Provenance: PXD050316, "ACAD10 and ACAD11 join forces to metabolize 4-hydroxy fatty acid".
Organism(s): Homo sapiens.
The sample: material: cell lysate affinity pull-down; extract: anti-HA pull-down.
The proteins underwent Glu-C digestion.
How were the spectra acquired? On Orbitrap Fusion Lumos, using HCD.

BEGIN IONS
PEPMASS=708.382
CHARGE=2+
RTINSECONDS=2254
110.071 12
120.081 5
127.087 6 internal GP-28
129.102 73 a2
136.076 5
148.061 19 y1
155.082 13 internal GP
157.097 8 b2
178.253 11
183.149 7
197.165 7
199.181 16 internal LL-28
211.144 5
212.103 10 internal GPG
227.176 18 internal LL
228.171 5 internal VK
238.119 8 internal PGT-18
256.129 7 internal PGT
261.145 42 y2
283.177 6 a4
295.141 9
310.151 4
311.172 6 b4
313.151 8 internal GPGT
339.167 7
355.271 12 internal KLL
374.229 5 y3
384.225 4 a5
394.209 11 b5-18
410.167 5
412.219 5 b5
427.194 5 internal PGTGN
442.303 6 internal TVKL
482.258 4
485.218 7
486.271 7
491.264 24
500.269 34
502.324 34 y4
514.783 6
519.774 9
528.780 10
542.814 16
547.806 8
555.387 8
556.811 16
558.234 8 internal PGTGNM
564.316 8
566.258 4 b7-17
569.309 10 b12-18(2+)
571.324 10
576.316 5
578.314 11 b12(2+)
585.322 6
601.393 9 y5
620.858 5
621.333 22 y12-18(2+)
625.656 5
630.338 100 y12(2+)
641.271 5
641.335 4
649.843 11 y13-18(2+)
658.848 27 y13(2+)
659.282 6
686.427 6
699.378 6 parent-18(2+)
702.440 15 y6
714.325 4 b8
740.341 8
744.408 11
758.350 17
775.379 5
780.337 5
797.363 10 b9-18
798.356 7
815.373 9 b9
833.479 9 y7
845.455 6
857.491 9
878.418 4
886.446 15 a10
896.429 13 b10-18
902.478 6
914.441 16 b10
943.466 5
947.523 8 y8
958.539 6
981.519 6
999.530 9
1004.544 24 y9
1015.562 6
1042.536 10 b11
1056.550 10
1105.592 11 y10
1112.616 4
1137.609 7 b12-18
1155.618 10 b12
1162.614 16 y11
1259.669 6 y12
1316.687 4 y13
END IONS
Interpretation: VGPGTGNMTVKLLE (99%)
Mods: none; Elemental formula: C61H106N16O20S; Intensity explained: 64%; From protein: Dimethyladenosine transferase (DIMT1, Q9UNQ2); Position in protein: 63-76; Species: Homo sapiens